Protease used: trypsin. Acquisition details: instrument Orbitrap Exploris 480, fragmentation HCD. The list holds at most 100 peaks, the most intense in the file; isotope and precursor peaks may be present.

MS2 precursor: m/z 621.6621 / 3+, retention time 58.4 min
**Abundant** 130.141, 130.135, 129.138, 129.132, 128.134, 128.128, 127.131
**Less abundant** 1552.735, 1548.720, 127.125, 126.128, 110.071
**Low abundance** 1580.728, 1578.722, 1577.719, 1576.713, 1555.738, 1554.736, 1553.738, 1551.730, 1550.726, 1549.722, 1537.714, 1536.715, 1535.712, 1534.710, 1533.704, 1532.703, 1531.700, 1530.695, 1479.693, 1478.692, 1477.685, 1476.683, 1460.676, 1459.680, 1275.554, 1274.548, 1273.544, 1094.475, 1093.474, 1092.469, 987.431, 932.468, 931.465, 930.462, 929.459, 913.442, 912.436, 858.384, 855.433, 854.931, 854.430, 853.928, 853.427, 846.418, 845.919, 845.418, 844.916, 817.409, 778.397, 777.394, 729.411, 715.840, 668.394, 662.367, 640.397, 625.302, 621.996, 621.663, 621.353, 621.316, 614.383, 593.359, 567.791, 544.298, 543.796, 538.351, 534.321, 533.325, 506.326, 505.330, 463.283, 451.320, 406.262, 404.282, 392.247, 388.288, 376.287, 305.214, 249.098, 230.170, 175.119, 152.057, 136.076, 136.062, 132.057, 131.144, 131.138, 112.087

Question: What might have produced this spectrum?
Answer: (+304.21)-VEEDSNRDYK(+304.21)
Conf.: firm, 99%

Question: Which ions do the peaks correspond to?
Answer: 451.320 = y1; 614.383 = y2; 729.411 = y3; 543.796 = y6^2; 404.282 = b1; 533.325 = b2; 662.367 = b3; 777.394 = b4; 567.791 = b7^2; 625.302 = b8^2; 376.287 = a1; 505.330 = a2; 621.663 = prec^3; 112.087 = R-NH3 immonium; 136.076 = Y immonium; 305.214 = intact tag; 126.128 = reporter; 127.125 = reporter; 127.131 = reporter; 128.128 = reporter; 128.134 = reporter; 129.132 = reporter; 129.138 = reporter; 130.135 = reporter; 130.141 = reporter; 131.138 = reporter; 131.144 = reporter; 544.298 = y6^2 isotope; 621.996 = prec^3 isotope; 778.397 = b4 isotope

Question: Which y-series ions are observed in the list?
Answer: y1, y2, y3 and y6.